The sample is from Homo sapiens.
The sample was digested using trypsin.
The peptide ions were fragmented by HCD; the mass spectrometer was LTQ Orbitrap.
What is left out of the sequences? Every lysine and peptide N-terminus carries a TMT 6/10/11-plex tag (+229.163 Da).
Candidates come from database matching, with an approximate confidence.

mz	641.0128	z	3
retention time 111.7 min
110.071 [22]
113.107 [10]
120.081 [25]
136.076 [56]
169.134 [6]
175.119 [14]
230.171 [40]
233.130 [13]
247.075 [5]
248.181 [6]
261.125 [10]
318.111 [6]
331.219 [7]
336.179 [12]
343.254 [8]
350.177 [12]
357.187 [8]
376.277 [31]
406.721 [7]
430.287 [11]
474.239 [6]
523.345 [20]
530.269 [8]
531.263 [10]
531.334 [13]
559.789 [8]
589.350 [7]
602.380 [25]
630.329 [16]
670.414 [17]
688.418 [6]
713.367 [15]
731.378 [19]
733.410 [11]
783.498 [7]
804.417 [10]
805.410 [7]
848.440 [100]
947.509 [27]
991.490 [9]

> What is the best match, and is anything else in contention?
EDGVTPYM[Oxidation]IFFK [99%]

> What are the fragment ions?
mz,ion
120.08,Imm-F
136.08,Imm-Y
230.17,intact tag
331.22,a1
376.28,y1
474.24,b2
523.35,y2
531.26,b3
630.33,b4
670.41,y3
713.37,b5-H2O
731.38,b5
783.50,y4
991.49,b7

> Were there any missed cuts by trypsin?
None were missed.

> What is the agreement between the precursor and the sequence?
Using the theoretical m/z of 641.0109, one obtains an error of +3.0 ppm.

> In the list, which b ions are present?
b2, b3, b4, b5 and b7.

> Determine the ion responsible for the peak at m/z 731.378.
For m/z 731.378, the assignment is b5: the first 5 residues (EDGVT), charge 1+.